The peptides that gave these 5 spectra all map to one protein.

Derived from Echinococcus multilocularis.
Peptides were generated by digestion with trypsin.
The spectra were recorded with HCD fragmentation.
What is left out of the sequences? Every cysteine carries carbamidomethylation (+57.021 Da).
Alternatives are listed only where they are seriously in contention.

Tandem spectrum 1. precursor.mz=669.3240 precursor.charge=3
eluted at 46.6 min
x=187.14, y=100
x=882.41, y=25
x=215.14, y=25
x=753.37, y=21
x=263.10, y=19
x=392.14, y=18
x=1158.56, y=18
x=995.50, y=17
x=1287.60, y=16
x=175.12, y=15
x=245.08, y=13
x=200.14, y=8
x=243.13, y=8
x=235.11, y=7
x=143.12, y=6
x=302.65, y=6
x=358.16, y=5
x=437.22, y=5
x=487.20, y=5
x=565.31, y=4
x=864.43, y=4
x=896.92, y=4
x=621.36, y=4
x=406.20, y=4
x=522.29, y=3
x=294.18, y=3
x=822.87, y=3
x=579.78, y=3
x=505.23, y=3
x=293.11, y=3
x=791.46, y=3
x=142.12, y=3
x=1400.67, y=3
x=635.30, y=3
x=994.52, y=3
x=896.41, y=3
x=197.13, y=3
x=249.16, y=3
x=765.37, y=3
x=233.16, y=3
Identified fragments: y1 +R 175.12, y3 +FD 437.22, y4 +K 565.31, y6 +GM 753.37, y7 +E 882.41, y8 +I 995.50, y9 +Y 1158.56, y9(2+) 579.78, y10 +E 1287.60, y12(2+) +EI 765.37, y13(2+) +D 822.87, y14(2+) +F 896.41, b2 +TL 215.14, y10-H2O(2+) 635.30, b2-H2O 197.13, a2 187.14, internal FD-CO 235.11, internal EI 243.13, internal DE 245.08, internal FD 263.10, internal EY 293.11, internal DEI 358.16, internal FDE 392.14, internal IEY 406.20, internal DEIE 487.20, internal LFDE 505.23, y14(2+) 13C 896.92
Candidate peptides:
  TLFDEIEYIEGMKFDR [99%]

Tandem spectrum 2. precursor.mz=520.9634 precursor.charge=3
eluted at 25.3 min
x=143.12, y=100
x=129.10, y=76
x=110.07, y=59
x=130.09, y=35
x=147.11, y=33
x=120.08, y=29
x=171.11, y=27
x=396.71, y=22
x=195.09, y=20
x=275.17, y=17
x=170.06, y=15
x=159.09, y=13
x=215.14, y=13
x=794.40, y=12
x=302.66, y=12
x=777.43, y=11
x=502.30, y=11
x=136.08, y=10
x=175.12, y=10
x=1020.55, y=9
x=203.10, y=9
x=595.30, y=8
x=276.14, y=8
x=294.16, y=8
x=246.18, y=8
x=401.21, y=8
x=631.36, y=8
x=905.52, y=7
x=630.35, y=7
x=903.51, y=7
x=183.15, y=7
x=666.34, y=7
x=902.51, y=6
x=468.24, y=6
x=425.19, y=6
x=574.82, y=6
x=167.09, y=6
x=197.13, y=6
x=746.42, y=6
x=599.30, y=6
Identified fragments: y1 +K 147.11, y3 +GA 275.17, y5 +NI 502.30, y6 +Q 630.35, y7 +F 777.43, y8 +K 905.52, y9 +D 1020.55, y10(2+) +K 574.82, y11(2+) +L 631.36, b2 +GI 171.11, y1-H2O 129.10, y1-NH3 130.09, a2 143.12, Imm-F 120.08
Candidate peptides:
  GIELKDKFQNIGAK [99%]
Probably mixed in: HGVMIGAQVK/2 at m/z 520.29, with b2 195.09, y2 246.18, b3 294.16, b4 425.19, b6 595.30, b7 666.34, y7 746.42, b8 794.40, y9 902.51

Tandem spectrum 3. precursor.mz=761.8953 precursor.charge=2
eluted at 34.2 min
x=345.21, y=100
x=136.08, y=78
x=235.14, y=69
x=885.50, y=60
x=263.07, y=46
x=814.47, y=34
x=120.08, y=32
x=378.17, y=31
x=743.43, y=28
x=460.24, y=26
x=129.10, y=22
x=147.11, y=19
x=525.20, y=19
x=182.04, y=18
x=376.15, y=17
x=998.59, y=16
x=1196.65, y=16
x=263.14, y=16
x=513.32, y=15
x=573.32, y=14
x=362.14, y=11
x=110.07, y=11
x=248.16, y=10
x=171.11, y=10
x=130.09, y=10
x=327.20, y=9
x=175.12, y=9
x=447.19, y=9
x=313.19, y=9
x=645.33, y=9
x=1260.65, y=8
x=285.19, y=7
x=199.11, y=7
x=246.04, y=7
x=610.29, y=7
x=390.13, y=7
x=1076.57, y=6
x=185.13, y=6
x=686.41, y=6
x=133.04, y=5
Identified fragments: y1 +K 147.11, y2 +T 248.16, y3 +P 345.21, y4 +D 460.24, y5 +I 573.32, y6 +I 686.41, y7 +G 743.43, y8 +A 814.47, y9 +A 885.50, y10 +I 998.59, y12 +DM[Oxidation] 1260.65, b2 +YV 263.14, b3 +D 378.17, b4 +M[Oxidation] 525.20, y1-H2O 129.10, y1-NH3 130.09, y3-H2O 327.20, y12-CH4SO 1196.65, b6-CH4SO 645.33, a2 235.14, internal GI 171.11, internal IA 185.13, internal PT 199.11, internal DM[Oxidation] 263.07, internal IAAG 313.19, internal VDM[Oxidation] 362.14, internal DM[Oxidation]I 376.15, internal DM[Oxidation]IA 447.19, Imm-Y 136.08
Candidate peptides:
  YVDM[Oxidation]IAAGIIDPTK [99%]

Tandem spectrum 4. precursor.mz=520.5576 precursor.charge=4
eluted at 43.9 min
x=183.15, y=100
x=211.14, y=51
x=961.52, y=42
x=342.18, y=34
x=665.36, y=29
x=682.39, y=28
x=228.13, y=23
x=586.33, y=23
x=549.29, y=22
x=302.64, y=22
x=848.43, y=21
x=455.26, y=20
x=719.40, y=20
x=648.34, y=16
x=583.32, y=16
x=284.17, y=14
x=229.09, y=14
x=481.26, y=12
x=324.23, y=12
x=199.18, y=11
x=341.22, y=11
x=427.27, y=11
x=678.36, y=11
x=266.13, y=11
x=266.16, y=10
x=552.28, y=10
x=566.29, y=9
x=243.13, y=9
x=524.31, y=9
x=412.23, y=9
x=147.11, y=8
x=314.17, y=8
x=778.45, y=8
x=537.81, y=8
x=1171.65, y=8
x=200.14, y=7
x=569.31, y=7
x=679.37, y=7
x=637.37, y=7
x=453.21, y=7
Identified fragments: y1 +K 147.11, y2 +H 284.17, y3 +Q 412.23, y4 +H 549.29, y6 +AV 719.40, y7 +E 848.43, y8 +L 961.52, y8(2+) 481.26, y9(2+) +I 537.81, y10 +P 1171.65, y10(2+) 586.33, b2 +IN 228.13, b3 +N 342.18, b4 +I 455.26, b5 +Q 583.32, b6 +V 682.39, y2-H2O 266.16, b5-NH3 566.29, b6-NH3 665.36, b7-NH3 778.45, a2 200.14, a4 427.27, internal IP-CO 183.15, internal IP 211.14, internal NN 229.09, internal LE 243.13, internal HQ 266.13, internal LEA 314.17, internal IIP 324.23, internal IQV 341.22, internal PILEA 524.31
Candidate peptides:
  INNIQVIIPILEAVHQHK [99%]

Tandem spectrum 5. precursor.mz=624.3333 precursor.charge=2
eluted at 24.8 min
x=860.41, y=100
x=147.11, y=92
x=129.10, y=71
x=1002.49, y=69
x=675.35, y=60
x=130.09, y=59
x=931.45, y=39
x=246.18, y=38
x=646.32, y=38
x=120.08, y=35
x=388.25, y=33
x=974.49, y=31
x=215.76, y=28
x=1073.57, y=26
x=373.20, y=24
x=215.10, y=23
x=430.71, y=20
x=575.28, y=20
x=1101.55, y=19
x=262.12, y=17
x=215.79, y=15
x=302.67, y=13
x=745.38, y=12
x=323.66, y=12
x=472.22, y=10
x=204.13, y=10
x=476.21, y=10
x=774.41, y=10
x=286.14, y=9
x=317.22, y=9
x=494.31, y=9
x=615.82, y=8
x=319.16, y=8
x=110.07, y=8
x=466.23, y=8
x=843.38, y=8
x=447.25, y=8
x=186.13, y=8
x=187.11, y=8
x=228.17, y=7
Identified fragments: y1 +K 147.11, y2 +V 246.18, y3 +A 317.22, y4 +A 388.25, b5 575.28, b6 +A 646.32, b6(2+) 323.66, b7 +V 745.38, b7(2+) 373.20, b8 +D 860.41, b8(2+) 430.71, b9 +A 931.45, b9(2+) 466.23, b10 +A 1002.49, b11 +V 1101.55, y1-H2O 129.10, y1-NH3 130.09, y2-H2O 228.17, b8-NH3 843.38, a10 974.49, prec-NH3(2+) 615.82, internal VD-CO 187.11, internal VD 215.10, internal AVD 286.14
Candidate peptides:
  RGVMMAVDAAVK [99%]

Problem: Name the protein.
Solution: Heat shock protein 60 (EmuJ_001190900, A0A068XUP7).

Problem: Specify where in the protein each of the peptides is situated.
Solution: GIELKDKFQNIGAK (79-92), RGVMMAVDAAVK (138-149), TLFDEIEYIEGMKFDR (202-217), INNIQVIIPILEAVHQHK (247-264), YVDMIAAGIIDPTK (506-519).

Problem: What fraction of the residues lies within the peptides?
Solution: They account for 74 of the protein's 568 residues (13%).